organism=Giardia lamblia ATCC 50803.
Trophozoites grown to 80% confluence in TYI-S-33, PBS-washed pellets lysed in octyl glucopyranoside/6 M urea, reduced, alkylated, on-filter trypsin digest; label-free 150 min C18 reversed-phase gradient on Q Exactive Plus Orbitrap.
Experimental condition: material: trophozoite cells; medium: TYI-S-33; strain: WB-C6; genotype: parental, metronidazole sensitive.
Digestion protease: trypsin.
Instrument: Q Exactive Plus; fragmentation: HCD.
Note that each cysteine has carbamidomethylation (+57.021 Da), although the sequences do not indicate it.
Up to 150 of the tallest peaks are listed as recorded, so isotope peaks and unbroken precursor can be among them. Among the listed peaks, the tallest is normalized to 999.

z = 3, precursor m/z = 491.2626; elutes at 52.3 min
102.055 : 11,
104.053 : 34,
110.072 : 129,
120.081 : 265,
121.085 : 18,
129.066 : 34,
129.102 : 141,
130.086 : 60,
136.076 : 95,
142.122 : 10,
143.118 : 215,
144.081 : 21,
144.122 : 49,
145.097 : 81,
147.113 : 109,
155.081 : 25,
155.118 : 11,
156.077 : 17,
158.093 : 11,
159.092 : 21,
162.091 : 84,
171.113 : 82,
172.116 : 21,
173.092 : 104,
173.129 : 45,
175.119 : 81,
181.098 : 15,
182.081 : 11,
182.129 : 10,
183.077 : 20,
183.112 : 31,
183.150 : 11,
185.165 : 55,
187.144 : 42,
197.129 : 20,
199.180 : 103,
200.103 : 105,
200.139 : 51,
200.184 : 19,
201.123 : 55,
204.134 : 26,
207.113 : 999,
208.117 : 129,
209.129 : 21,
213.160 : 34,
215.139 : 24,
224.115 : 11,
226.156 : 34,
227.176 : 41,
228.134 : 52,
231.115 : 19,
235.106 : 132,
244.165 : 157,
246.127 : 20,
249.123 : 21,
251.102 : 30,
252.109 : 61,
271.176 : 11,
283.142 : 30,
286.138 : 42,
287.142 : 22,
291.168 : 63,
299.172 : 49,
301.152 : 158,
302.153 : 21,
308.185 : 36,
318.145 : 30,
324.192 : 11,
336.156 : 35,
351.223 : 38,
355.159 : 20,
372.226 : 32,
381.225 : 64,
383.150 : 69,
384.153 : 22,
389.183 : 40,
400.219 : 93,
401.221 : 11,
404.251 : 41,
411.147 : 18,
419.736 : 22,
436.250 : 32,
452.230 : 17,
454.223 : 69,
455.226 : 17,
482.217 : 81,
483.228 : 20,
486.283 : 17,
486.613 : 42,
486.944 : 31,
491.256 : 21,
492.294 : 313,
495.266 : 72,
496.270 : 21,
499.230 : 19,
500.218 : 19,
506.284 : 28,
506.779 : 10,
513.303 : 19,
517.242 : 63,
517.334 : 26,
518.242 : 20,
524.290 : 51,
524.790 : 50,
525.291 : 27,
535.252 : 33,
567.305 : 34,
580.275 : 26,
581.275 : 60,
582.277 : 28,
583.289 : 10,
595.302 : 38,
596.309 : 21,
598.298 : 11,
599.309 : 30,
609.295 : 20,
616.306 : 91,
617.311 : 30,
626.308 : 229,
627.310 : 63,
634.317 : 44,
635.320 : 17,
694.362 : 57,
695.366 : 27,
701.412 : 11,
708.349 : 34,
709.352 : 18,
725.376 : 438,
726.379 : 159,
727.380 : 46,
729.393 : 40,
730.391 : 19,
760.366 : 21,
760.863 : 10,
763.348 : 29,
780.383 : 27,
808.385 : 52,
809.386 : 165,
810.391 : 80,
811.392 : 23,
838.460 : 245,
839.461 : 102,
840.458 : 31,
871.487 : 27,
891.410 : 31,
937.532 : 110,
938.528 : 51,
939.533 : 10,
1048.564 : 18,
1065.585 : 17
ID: SFTAQVIVMNHPK
Reliability: 99%
Mods: none; Elemental formula: C66H106N18O18S; Calculated monoisotopic mass: 1470.7653 Da; Mass error: +0.4 ppm; Precursor neutral mass: 1470.766 Da
Fragment annotation:
mz,ion
104.05,imm. M
110.07,imm. H
120.08,imm. F
121.09,imm. F M+1
129.10,y_1-H2O
130.09,y_1-NH3
145.10,int. TA-CO
147.11,y_1
155.08,int. TA-H2O
173.09,int. TA
185.17,int. VI-CO
200.10,int. AQ
200.14,int. QV-CO
207.11,a_2
208.12,a_2 M+1
213.16,int. VI
224.12,int. NH-CO
226.16,y_2-H2O
228.13,int. QV
231.12,int. VM
235.11,b_2
244.17,y_2
249.12,int. FT
252.11,int. NH
283.14,int. TAQ-H2O
299.17,int. AQV
301.15,int. TAQ
302.15,int. TAQ M+1
318.15,b_3-H2O
336.16,b_3
381.23,y_3
383.15,int. MNH
384.15,int. MNH M+1
389.18,b_4-H2O
400.22,int. TAQV
401.22,int. TAQV M+1
419.74,y_7^2+
482.22,int. VMNH
495.27,y_4
496.27,y_4 M+1
517.24,b_5-H2O
518.24,b_5-H2O M+1
535.25,b_5
616.31,b_6-H2O
617.31,b_6-H2O M+1
626.31,y_5
627.31,y_5 M+1
634.32,b_6
635.32,b_6 M+1
708.35,y_6-NH3
709.35,y_6-NH3 M+1
725.38,y_6
726.38,y_6 M+1
727.38,y_6 M+2
729.39,b_7-H2O
730.39,b_7-H2O M+1
838.46,y_7
839.46,y_7 M+1
840.46,y_7 M+2
937.53,y_8
938.53,y_8 M+1
939.53,y_8 M+2
1048.56,y_9-NH3
1065.59,y_9